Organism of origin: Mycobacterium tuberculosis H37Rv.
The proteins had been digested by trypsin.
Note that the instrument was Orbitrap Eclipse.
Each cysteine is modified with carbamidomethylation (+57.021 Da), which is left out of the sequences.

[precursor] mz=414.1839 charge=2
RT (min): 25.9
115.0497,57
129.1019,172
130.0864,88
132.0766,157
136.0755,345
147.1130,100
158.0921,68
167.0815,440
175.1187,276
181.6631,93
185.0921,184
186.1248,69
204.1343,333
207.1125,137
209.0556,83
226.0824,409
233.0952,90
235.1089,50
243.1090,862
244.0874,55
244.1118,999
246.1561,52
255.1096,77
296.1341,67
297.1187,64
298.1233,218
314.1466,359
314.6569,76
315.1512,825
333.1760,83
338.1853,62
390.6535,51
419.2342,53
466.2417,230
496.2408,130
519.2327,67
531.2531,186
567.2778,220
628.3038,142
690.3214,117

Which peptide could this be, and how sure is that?
1. EMAYEGK (secure)

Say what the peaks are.
147.11 y_1 +K | 204.13 y_2 +G | 333.18 y_3 +E | 496.24 y_4 +Y | 567.28 y_5 +A | 129.10 y_1-H2O | 130.09 y_1-NH3 | 186.12 y_2-H2O | 233.10 a_2 | 136.08 imm Y